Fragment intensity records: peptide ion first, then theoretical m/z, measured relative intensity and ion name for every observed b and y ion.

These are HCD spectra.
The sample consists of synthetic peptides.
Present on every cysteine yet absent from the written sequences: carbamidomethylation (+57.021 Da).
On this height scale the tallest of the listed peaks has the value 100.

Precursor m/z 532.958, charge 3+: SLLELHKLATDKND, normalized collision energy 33
134.045 | 6 "y1"
201.123 | 44 "b2"
248.088 | 8 "y2"
314.207 | 5 "b3"
376.183 | 9 "y3"
443.250 | 2 "b4"
452.740 | 4 "y8++"
467.790 | 2 "b8++"
491.210 | 4 "y4"
521.270 | 18 "y9++"
577.812 | 25 "y10++"
592.257 | 10 "y5"
611.346 | 1 "b11++"
642.333 | 27 "y11++"
663.294 | 12 "y6"
675.393 | 3 "b12++"
693.393 | 2 "b6"
698.875 | 100 "y12++"
732.414 | 2 "b13++"
755.417 | 4 "y13++"
776.378 | 12 "y7"
821.488 | 3 "b7"
904.473 | 9 "y8"
1041.532 | 4 "y9"
1154.616 | 2 "y10"

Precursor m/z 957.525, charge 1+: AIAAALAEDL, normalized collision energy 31
132.102 | 2 "y1"
185.128 | 16 "b2"
247.129 | 6 "y2"
256.166 | 39 "b3"
327.203 | 67 "b4"
376.171 | 3 "y3"
398.240 | 100 "b5"
447.209 | 4 "y4"
511.324 | 32 "b6"
560.293 | 3 "y5"
582.361 | 12 "b7"
711.404 | 2 "b8"
826.430 | 3 "b9"

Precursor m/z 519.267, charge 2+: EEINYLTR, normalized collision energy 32
175.119 | 13 "y1"
259.092 | 29 "b2"
276.167 | 32 "y2"
372.177 | 1 "b3"
389.251 | 46 "y3"
552.314 | 54 "y4"
666.357 | 100 "y5"
779.441 | 55 "y6"
908.484 | 5 "y7"

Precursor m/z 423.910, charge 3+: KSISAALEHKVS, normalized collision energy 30
106.050 | 100 "y1"
205.118 | 20 "y2"
216.134 | 95 "b2"
235.640 | 20 "y4++"
329.218 | 25 "b3"
333.213 | 45 "y3"
356.703 | 35 "y6++"
392.222 | 15 "y7++"
427.740 | 30 "y8++"
470.272 | 80 "y4"
471.256 | 90 "y9++"
487.287 | 35 "b5"
527.798 | 75 "y10++"
533.306 | 20 "b10++"
558.325 | 70 "b6"
571.314 | 15 "y11++"
599.315 | 45 "y5"
671.409 | 50 "b7"
712.399 | 25 "y6"
783.436 | 30 "y7"
854.473 | 25 "y8"
941.505 | 45 "y9"

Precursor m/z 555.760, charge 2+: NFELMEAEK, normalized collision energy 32
147.113 | 16 "y1"
262.119 | 38 "b2"
276.155 | 15 "y2"
347.193 | 34 "y3"
391.161 | 30 "b3"
425.205 | 2 "y7++"
476.235 | 30 "y4"
498.739 | 5 "y8++"
504.245 | 7 "b4"
607.276 | 56 "y5"
720.360 | 90 "y6"
849.402 | 100 "y7"
996.471 | 9 "y8"

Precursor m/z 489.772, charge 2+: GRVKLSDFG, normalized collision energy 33
214.130 | 14 "b2"
223.108 | 90 "y2"
277.692 | 7 "b5++"
313.198 | 6 "b3"
321.208 | 19 "b6++"
338.135 | 3 "y3"
378.722 | 86 "b7++"
425.167 | 4 "y4"
441.293 | 42 "b4"
452.256 | 43 "b8++"
461.261 | 9 "y8++"
554.377 | 35 "b5"
641.409 | 36 "b6"
666.346 | 2 "y6"
756.436 | 100 "b7"
765.414 | 4 "y7"

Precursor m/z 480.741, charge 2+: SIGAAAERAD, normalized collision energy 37
134.045 | 1 "y1"
201.123 | 23 "b2"
205.082 | 1 "y2"
258.145 | 19 "b3"
329.182 | 2 "b4"
361.183 | 10 "y3"
490.226 | 8 "y4"
561.263 | 19 "y5"
632.300 | 29 "y6"
703.337 | 10 "y7"
760.358 | 100 "y8"

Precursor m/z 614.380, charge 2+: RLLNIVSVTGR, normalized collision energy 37
175.119 | 100 "y1"
232.140 | 16 "y2"
270.192 | 7 "b2"
305.705 | 4 "b5++"
333.188 | 12 "y3"
355.240 | 6 "b6++"
383.277 | 7 "b3"
398.756 | 10 "b7++"
432.257 | 9 "y4"
497.319 | 29 "b4"
519.289 | 27 "y5"
527.324 | 4 "b10++"
610.404 | 53 "b5"
618.357 | 47 "y6"
709.472 | 27 "b6"
731.441 | 26 "y7"
796.504 | 51 "b7"
845.484 | 49 "y8"
895.572 | 33 "b8"
958.568 | 65 "y9"
996.620 | 16 "b9"
1053.641 | 21 "b10"
1071.652 | 76 "y10"

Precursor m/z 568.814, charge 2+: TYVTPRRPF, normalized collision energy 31
263.139 | 17 "y2"
265.118 | 100 "b2"
336.701 | 19 "y5++"
364.187 | 26 "b3"
387.224 | 11 "y6++"
419.240 | 11 "y3"
436.759 | 13 "y7++"
437.748 | 72 "b7++"
465.234 | 6 "b4"
486.275 | 6 "b8++"
518.290 | 13 "y8++"
672.394 | 6 "y5"
718.388 | 9 "b6"
773.442 | 9 "y6"
872.510 | 11 "y7"
874.489 | 9 "b7"